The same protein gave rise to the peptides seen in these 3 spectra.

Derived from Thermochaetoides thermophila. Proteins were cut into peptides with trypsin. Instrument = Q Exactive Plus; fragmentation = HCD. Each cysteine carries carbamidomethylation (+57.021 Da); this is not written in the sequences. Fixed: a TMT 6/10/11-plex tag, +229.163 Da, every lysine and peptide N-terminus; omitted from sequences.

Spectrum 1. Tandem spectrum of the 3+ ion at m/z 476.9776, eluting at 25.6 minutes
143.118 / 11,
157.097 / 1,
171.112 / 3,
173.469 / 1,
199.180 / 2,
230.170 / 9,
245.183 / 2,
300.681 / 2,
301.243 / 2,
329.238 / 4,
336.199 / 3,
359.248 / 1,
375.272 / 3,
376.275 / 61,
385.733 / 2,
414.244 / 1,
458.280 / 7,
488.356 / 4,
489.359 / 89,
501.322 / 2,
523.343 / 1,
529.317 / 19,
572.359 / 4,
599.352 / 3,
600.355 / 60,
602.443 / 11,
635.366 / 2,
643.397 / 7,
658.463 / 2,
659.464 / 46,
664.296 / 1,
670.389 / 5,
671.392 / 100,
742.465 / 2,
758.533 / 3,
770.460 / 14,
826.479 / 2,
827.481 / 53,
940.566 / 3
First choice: VEAAAVGILK - 99%
Peak annotations:
143.118 / 11 internal AV-CO,
157.097 / 1 internal VG,
171.112 / 3 internal AV,
173.469 / 1 ?,
199.180 / 2 ?,
230.170 / 9 tag ion,
245.183 / 2 y2^2+,
300.681 / 2 ?,
301.243 / 2 a1,
329.238 / 4 b1,
336.199 / 3 ?,
359.248 / 1 y1-NH3,
375.272 / 3 ?,
376.275 / 61 y1,
385.733 / 2 ?,
414.244 / 1 ?,
458.280 / 7 b2,
488.356 / 4 ?,
489.359 / 89 y2,
501.322 / 2 a3,
523.343 / 1 ?,
529.317 / 19 b3,
572.359 / 4 a4,
599.352 / 3 ?,
600.355 / 60 b4,
602.443 / 11 y3,
635.366 / 2 ?,
643.397 / 7 a5,
658.463 / 2 ?,
659.464 / 46 y4,
664.296 / 1 ?,
670.389 / 5 ?,
671.392 / 100 b5,
742.465 / 2 a6,
758.533 / 3 y5,
770.460 / 14 b6,
826.479 / 2 ?,
827.481 / 53 b7,
940.566 / 3 b8

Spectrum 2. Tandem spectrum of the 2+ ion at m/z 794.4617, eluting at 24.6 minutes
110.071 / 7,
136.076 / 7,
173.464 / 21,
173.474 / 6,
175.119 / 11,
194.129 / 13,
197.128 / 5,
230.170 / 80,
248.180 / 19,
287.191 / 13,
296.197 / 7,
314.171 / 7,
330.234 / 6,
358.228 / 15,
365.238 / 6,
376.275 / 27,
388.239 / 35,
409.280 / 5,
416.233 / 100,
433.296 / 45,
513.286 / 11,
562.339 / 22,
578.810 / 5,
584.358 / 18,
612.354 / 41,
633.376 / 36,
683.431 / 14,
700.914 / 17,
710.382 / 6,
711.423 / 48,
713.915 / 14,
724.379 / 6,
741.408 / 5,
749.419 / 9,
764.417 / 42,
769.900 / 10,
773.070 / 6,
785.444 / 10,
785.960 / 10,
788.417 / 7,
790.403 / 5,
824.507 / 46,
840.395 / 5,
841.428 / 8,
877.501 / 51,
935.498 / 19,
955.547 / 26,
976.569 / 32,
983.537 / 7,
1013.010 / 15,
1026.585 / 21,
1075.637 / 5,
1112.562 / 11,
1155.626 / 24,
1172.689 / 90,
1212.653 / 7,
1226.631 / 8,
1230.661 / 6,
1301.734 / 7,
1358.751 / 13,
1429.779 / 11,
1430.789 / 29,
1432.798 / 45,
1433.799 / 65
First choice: GEPVVLMAEGK - 99%
Peak annotations:
110.071 / 7 ?,
136.076 / 7 ?,
173.464 / 21 ?,
173.474 / 6 ?,
175.119 / 11 ?,
194.129 / 13 ?,
197.128 / 5 internal PV,
230.170 / 80 tag ion,
248.180 / 19 ?,
287.191 / 13 b1,
296.197 / 7 internal PVV,
314.171 / 7 ?,
330.234 / 6 ?,
358.228 / 15 ?,
365.238 / 6 ?,
376.275 / 27 y1,
388.239 / 35 a2,
409.280 / 5 internal PVVL,
416.233 / 100 b2,
433.296 / 45 y2,
513.286 / 11 b3,
562.339 / 22 y3,
578.810 / 5 ?,
584.358 / 18 a4,
612.354 / 41 b4,
633.376 / 36 y4,
683.431 / 14 a5,
700.914 / 17 ?,
710.382 / 6 ?,
711.423 / 48 b5,
713.915 / 14 ?,
724.379 / 6 ?,
741.408 / 5 ?,
749.419 / 9 ?,
764.417 / 42 y5,
769.900 / 10 ?,
773.070 / 6 ?,
785.444 / 10 ?,
785.960 / 10 ?,
788.417 / 7 ?,
790.403 / 5 ?,
824.507 / 46 b6,
840.395 / 5 ?,
841.428 / 8 ?,
877.501 / 51 y6,
935.498 / 19 ?,
955.547 / 26 b7,
976.569 / 32 y7,
983.537 / 7 ?,
1013.010 / 15 ?,
1026.585 / 21 b8,
1075.637 / 5 y8,
1112.562 / 11 ?,
1155.626 / 24 b9,
1172.689 / 90 y9,
1212.653 / 7 b10,
1226.631 / 8 ?,
1230.661 / 6 ?,
1301.734 / 7 y10,
1358.751 / 13 ?,
1429.779 / 11 ?,
1430.789 / 29 ?,
1432.798 / 45 ?,
1433.799 / 65 ?

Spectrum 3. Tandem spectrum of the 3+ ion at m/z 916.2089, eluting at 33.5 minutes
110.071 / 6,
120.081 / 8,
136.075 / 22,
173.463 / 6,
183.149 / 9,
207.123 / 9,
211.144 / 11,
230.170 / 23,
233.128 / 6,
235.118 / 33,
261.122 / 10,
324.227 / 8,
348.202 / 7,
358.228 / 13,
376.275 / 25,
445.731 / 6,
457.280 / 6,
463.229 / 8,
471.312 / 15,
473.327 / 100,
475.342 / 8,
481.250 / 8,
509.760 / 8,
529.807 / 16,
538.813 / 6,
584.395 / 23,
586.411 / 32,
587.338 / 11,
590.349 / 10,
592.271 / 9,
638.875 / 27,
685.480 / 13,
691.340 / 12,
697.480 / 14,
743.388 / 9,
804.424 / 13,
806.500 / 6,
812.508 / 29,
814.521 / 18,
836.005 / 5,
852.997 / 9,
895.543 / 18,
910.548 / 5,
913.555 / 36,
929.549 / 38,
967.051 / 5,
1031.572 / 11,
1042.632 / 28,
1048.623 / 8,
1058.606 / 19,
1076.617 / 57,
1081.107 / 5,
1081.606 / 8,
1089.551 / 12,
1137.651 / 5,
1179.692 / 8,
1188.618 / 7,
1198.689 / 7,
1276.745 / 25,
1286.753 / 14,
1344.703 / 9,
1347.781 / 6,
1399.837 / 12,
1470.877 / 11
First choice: QLILDTYPLLAPHIDEVLPK - 99%
Peak annotations:
110.071 / 6 imm(H),
120.081 / 8 ?,
136.075 / 22 imm(Y),
173.463 / 6 ?,
183.149 / 9 internal PL-CO,
207.123 / 9 internal PH-CO,
211.144 / 11 internal PL,
230.170 / 23 tag ion,
233.128 / 6 internal YP-CO,
235.118 / 33 internal PH,
261.122 / 10 internal YP,
324.227 / 8 internal PLL,
348.202 / 7 internal PHI,
358.228 / 13 b1,
376.275 / 25 y1,
445.731 / 6 ?,
457.280 / 6 ?,
463.229 / 8 internal PHID,
471.312 / 15 b2,
473.327 / 100 y2,
475.342 / 8 ?,
481.250 / 8 ?,
509.760 / 8 ?,
529.807 / 16 ?,
538.813 / 6 ?,
584.395 / 23 b3,
586.411 / 32 y3,
587.338 / 11 ?,
590.349 / 10 y8^2+,
592.271 / 9 internal PHIDE,
638.875 / 27 y9^2+,
685.480 / 13 y4,
691.340 / 12 internal PHIDEV,
697.480 / 14 b4,
743.388 / 9 ?,
804.424 / 13 ?,
806.500 / 6 ?,
812.508 / 29 b5,
814.521 / 18 y5,
836.005 / 5 y13^2+,
852.997 / 9 b13^2+,
895.543 / 18 b6-H2O,
910.548 / 5 ?,
913.555 / 36 b6,
929.549 / 38 y6,
967.051 / 5 b15^2+,
1031.572 / 11 b16^2+,
1042.632 / 28 y7,
1048.623 / 8 a7,
1058.606 / 19 b7-H2O,
1076.617 / 57 b7,
1081.107 / 5 b17^2+,
1081.606 / 8 b17^2+ iso1,
1089.551 / 12 ?,
1137.651 / 5 b18^2+,
1179.692 / 8 y8,
1188.618 / 7 ?,
1198.689 / 7 ?,
1276.745 / 25 y9,
1286.753 / 14 b9,
1344.703 / 9 ?,
1347.781 / 6 y10,
1399.837 / 12 b10,
1470.877 / 11 b11

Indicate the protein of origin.
Translation machinery-associated protein 20 (CTHT_0031220, G0S4J5, Chaetomium thermophilum).

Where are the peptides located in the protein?
QLILDTYPLLAPHIDEVLPK (24-43), GEPVVLMAEGK (176-186), VEAAAVGILK (187-196).

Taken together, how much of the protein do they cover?
The protein has 227 residues and they cover 41 of them (18%).